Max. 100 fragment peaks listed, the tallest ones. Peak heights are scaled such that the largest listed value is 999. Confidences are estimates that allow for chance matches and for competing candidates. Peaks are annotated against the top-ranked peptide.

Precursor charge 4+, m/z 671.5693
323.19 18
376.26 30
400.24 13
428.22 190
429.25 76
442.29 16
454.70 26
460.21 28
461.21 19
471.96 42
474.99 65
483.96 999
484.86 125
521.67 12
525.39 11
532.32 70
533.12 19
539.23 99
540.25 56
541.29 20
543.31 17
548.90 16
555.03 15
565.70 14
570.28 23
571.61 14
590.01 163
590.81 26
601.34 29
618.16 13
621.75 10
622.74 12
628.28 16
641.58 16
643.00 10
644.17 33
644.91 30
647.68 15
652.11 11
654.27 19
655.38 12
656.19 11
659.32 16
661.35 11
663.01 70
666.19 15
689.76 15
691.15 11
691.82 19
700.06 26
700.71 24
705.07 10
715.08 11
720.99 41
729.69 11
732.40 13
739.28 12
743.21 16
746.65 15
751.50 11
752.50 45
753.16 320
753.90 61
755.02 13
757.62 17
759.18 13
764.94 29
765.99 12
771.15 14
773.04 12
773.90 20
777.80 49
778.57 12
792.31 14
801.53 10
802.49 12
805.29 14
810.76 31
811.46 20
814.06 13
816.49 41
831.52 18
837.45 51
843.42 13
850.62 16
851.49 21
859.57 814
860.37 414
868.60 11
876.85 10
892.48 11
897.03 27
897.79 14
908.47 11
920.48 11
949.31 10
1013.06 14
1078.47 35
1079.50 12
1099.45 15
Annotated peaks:
y4+: 428.22
b7++: 590.01
b12++: 859.57
y8-H2O+: 851.49
y13+++ or y9++: 483.96
y14++ or b17+++: 753.16
y4+ 13C: 429.25
Peptide matches:
- [TMT6plex]-RC[Carbamidomethyl]ELC[Carbamidomethyl]DDGYFGDPLGRN[Deamidated]GPVR (prob. 0.95)
PTMs: a TMT 6/10/11-plex tag on the N-terminus, carbamidomethylation on C2, carbamidomethylation on C5 and deamidation on N17
Elemental formula: C110[13C]4H176N33[15N]O37S2
Precursor error: -0.0 ppm
Source protein: Laminin subunit gamma-1 (LAMC1, P11047)
Location: 803-823
Species: Homo sapiens
Stretches of unproven order: R1-D7, G8-D12, P13-N17, G18-R21

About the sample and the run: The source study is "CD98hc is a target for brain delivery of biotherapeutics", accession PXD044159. Biological source: Homo sapiens. Proteins were subjected to digestion with trypsin. Precursors were fragmented using CID; instrument: Orbitrap Fusion. Fragment masses are of low resolution, good to about 0.5 m/z.